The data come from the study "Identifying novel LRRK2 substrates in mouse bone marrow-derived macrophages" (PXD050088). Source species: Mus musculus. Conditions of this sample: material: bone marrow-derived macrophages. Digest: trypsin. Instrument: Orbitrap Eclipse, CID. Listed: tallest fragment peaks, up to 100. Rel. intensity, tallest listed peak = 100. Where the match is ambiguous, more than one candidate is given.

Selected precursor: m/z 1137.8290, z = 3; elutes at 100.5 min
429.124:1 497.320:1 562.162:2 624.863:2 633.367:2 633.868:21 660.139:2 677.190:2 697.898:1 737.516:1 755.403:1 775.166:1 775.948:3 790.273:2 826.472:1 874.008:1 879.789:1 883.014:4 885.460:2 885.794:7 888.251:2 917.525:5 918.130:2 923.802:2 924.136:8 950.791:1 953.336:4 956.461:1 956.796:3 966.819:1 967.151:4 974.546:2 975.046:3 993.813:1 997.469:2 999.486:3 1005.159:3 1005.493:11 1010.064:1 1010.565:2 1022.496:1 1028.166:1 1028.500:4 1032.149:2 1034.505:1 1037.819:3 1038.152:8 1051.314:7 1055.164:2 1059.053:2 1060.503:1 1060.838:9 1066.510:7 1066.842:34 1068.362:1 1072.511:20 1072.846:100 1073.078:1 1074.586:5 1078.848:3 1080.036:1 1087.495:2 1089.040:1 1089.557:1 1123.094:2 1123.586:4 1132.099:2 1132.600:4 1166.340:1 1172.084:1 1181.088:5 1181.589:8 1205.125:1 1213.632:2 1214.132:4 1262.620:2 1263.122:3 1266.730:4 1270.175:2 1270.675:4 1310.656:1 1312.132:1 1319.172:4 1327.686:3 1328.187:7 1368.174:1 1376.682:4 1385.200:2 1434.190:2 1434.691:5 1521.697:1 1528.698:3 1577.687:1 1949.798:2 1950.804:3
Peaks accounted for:
mz,ion
660.139,y5
775.166,y6 +D
888.251,y7 +L
1051.314,y8 +Y
1166.340,y9 +D
737.516,b1 +[+304.2071]-K[+304.2071]
497.320,b3^2 +QQ
1266.730,b6 +GTD
633.868,b6^2
697.898,b8^2 +GA
775.948,b9^2 +R
826.472,b10^2 +T
883.014,b11^2 +L
1059.053,b14^2 +S[+79.9663]NA
1181.088,b16^2 +ED
1262.620,b17^2 +Y
1319.172,b18^2 +L
1376.682,b19^2 +D
1434.190,b20^2 +D
562.162,y5-H3PO4
677.190,y6-H3PO4
790.273,y7-H3PO4
953.336,y8-H3PO4
1068.362,y9-H3PO4
624.863,b6-H2O^2
874.008,b11-H2O^2
917.525,b12-H3PO4^2
974.546,b13-H3PO4^2
1010.064,b14-H3PO4^2
1074.586,b15-H3PO4^2
1132.099,b16-H3PO4^2
1172.084,b16-H2O^2
1213.632,b17-H3PO4^2
1270.175,b18-H3PO4^2
1310.656,b18-NH3^2
1327.686,b19-H3PO4^2
1368.174,b19-NH3^2
1385.200,b20-H3PO4^2
975.046,b13-H3PO4^2 isotope
1010.565,b14-H3PO4^2 isotope
1132.600,b16-H3PO4^2 isotope
1181.589,b16^2 isotope
1214.132,b17-H3PO4^2 isotope
1263.122,b17^2 isotope
1270.675,b18-H3PO4^2 isotope
1328.187,b19-H3PO4^2 isotope
1434.691,b20^2 isotope
Plausible peptides:
* [+304.2071]-K[+304.2071]QQGTDGARTLS[+79.9663]NAEDYLDDEDS[+79.9663]D	95%
* [+304.2071]-K[+304.2071]QQGTDGART[+79.9663]LSNAEDYLDDEDS[+79.9663]D	5%
Mods: a TMTpro tag on the N-terminus, a TMTpro tag on K1, phosphorylation on S12 and phosphorylation on S23; Calculated mass: 3410.4685 Da; Backbone bonds with an ion: 14 of 23; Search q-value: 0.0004; Protein: Osteoclast-stimulating factor 1 (Ostf1, Q62422); Location: 192-215; Species: Mus musculus; Observed mass: 3410.465 Da; Order not fixed by the main ion series: G4-D6, G7-A8, S12-A14, E21-D24